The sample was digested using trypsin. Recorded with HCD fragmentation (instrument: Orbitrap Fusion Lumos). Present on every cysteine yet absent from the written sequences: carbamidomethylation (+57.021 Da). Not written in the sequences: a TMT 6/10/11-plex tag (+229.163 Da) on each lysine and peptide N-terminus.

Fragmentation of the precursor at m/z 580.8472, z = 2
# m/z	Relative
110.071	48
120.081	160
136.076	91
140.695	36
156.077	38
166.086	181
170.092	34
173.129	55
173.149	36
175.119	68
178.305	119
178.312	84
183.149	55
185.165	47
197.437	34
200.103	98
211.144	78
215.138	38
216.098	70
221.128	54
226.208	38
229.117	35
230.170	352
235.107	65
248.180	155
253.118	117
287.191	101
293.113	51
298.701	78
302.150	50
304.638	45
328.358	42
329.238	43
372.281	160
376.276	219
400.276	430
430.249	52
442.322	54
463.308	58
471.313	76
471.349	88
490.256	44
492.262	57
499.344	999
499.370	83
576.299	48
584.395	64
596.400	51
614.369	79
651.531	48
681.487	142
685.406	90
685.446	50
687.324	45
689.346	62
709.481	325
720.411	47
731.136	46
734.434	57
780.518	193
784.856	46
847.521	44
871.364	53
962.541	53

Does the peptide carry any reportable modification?
No reportable modification.

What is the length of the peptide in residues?
9 residues long.

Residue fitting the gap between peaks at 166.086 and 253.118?
Between the peaks lies a gap of 87.032, matching serine (S), for which the residue mass is 87.032.

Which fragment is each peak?
166.086 y1+ +F, 253.118 y2+ +S, 287.191 b1+ +G, 400.276 b2+ +I, 499.344 b3+ +V, 596.400 b4+ +P, 709.481 b5+ +L, 780.518 b6+ +A, 235.107 y2-H2O+, 372.281 a2+, 471.349 a3+, 681.487 a5+, 183.149 int PL-CO, 200.103 int AQ, 211.144 int PL, 216.098 int QS, 120.081 imm F, 230.170 whole tag

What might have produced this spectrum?
1. GIVPLAQSF (99%)

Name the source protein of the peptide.
Aldo-keto reductase family 1 member C13 (Akr1c13, Q8VC28), residues 264 to 272 (other genes whose proteins hold it: 1).

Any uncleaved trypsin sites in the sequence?
No, none.